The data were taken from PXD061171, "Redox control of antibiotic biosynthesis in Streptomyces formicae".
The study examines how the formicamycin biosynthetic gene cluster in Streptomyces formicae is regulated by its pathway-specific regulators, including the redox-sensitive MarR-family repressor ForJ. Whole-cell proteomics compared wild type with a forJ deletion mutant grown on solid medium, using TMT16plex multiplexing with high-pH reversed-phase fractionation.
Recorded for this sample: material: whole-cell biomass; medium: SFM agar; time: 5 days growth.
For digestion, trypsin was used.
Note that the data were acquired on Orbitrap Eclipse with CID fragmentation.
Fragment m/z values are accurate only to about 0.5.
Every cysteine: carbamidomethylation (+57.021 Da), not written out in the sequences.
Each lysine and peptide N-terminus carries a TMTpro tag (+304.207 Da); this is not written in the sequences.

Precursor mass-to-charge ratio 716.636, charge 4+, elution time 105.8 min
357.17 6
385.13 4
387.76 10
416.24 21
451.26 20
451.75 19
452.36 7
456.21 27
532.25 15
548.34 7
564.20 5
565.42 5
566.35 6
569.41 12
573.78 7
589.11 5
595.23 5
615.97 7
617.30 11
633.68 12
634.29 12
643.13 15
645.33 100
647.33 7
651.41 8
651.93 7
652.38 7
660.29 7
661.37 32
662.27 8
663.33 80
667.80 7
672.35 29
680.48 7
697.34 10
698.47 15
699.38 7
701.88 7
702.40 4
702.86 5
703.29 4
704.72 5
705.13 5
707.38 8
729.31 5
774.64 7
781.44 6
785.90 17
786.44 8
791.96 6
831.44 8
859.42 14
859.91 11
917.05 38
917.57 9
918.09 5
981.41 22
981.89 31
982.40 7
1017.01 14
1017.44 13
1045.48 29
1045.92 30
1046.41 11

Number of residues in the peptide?
It contains 24 residues.

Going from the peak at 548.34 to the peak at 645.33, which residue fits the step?
A gap of 96.99 fits proline (P), residue mass 97.05.

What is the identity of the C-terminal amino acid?
Arginine, symbol R.

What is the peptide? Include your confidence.
LAGDLGAEDFITVVVAEVDPHHVR, near certain, 99%

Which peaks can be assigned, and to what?
548.34 = y4, 645.33 = y5, 661.37 = b4, 662.27 = b4+i, 774.64 = b5, 785.90 = y14²⁺, 831.44 = b6, 859.42 = y7, 859.91 = y15²⁺, 917.05 = y16²⁺, 981.89 = y17²⁺, 1017.01 = y18²⁺, 1045.92 = y19²⁺

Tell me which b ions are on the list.
b4, b5 and b6.